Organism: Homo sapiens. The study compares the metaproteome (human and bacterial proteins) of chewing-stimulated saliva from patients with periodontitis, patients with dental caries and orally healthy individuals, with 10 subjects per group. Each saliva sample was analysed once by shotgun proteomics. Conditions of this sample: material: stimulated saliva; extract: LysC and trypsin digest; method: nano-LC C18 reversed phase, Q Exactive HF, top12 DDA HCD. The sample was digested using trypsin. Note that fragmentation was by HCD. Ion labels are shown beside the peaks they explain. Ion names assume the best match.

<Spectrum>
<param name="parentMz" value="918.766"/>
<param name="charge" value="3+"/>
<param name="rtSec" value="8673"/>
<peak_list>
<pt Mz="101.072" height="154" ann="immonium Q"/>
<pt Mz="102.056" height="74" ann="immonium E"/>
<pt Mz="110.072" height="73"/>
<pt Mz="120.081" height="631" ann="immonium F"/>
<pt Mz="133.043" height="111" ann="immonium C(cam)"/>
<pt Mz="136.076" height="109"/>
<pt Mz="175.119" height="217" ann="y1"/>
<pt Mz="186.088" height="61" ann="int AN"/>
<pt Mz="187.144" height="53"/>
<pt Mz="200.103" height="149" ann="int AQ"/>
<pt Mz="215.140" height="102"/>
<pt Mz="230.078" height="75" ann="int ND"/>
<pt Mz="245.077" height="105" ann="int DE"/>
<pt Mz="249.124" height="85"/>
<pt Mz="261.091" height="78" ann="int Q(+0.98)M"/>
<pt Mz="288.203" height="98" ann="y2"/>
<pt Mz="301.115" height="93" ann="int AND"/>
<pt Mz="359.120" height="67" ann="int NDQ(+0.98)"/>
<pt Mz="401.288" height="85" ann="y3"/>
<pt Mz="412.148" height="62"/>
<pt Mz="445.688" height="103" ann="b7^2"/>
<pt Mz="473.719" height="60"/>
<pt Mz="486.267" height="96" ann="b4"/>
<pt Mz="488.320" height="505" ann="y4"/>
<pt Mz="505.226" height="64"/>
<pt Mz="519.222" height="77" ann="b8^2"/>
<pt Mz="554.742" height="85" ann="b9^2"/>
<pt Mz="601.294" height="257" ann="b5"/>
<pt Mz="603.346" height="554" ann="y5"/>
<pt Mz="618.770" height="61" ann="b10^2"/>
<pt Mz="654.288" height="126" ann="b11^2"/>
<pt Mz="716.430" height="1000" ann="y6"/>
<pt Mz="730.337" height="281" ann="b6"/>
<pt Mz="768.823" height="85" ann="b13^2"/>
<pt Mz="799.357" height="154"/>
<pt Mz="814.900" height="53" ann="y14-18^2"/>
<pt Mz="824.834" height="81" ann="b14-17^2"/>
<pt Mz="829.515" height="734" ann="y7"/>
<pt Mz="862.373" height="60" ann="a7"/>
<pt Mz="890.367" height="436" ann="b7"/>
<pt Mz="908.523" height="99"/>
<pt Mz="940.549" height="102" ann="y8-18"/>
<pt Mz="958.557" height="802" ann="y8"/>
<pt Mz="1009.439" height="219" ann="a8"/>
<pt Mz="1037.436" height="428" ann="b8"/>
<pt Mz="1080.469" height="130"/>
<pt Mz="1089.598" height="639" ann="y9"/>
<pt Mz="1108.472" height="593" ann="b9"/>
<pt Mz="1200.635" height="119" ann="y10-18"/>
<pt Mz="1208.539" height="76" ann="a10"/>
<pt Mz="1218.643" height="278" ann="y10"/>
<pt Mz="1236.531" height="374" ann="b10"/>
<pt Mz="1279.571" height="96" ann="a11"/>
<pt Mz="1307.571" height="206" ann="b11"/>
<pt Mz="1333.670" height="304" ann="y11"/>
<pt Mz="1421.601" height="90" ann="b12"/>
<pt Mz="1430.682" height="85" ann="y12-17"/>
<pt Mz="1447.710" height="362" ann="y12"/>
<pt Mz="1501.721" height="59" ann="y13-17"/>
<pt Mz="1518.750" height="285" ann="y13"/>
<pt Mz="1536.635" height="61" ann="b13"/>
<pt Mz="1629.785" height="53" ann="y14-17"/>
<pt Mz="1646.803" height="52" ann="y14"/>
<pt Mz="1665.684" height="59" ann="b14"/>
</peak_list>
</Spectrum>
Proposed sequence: SRELDEC(+57.02)FAQANDQ(+0.98)MEILDSLIR, 99%
PTMs: carbamidomethylation on C7 and deamidation on Q14; Calculated mass: 2753.2636 Da; Explained intensity: 92%; Protein's organism: Homo sapiens; Observed mass: 2753.276 Da; Order not shown by the fragments: S1-L4